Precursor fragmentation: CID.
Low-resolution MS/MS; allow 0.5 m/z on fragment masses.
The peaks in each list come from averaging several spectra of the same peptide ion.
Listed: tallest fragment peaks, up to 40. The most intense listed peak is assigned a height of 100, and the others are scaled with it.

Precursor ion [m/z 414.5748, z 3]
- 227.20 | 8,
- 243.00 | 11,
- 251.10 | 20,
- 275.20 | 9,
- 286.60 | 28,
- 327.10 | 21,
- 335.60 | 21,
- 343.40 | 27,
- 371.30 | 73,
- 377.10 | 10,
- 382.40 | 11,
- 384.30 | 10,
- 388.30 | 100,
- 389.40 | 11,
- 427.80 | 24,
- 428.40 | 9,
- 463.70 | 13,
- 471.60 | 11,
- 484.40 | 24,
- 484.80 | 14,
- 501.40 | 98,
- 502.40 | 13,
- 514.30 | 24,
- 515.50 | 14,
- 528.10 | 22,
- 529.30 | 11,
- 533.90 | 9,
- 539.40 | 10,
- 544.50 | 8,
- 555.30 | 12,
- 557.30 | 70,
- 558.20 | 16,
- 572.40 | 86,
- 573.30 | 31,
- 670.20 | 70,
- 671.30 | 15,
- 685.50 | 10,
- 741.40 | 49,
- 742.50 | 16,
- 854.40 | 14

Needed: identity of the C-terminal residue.
Lysine, K.

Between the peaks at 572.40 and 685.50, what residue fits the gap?
The residue mass of leucine or isoleucine (L/I) is 113.08, which matches the gap of 113.10.

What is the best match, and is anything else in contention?
IQDAELAILQK
How sure: 0.99

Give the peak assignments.
388.30 y_3 | 501.40 y_4 | 572.40 y_5 | 371.30 b_7 2+ | 557.30 b_5 | 741.40 b_7 | 573.30 y_5 M+1 | 286.60 y_5 2+ | 343.40 y_6 2+ | 427.80 b_8 2+ | 484.40 b_9 2+ or y_4-NH3 | 335.60 b_6 2+ | 558.20 b_5 M+1 | 742.50 b_7 M+1 | 854.40 b_8 | 502.40 y_4 M+1 | 389.40 y_3 M+1 | 685.50 y_6 | 275.20 y_2

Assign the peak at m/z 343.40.
Ion: y_6 2+. m/z: 343.40. Corresponds to the last 6 residues (LAILQK), charge 2+.

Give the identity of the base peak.
m/z 388.30, ion y_3, the last 3 residues (LQK), charge 1+.